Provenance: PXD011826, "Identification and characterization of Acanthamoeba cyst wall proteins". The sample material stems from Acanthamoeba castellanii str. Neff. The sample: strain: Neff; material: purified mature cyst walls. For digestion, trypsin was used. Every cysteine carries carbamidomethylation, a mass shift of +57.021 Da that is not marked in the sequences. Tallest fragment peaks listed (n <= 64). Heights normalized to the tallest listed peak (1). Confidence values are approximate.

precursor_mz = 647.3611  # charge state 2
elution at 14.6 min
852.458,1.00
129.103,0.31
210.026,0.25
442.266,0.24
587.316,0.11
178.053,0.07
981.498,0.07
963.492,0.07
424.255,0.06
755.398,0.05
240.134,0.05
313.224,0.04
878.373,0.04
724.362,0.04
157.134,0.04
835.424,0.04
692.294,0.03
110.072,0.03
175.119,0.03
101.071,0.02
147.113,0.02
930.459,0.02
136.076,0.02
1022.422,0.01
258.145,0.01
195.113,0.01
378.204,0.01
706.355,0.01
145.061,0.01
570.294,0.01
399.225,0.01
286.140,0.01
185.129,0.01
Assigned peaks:
y1: 147.113
y5: 587.316
y7: 755.398
y7^2+: 378.204
y8: 852.458
y9: 981.498
b2: 185.129
b3: 313.224
b4: 442.266
y1-18: 129.103
y2-17: 258.145
y5-17: 570.294
y8-17: 835.424
y9-18: 963.492
b4-18: 424.255
a2: 157.134
int(PP): 195.113
immonium Q: 101.071
Proposed peptide: ALKEPPAPTNQK
Certainty: confident, 99%
Modified residues: none | Mass error: -0.9 ppm | Explained intensity: 77% | Bonds covered: 6 of 11 | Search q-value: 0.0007 | Source protein: Ribosomal protein L11, domain containing protein (ACA1_094680, L8GJF0) | Position in protein: 84-95 | Taxon: Acanthamoeba castellanii | Residues whose order the peaks leave open: A1-L2, P6-A7, P8-Q11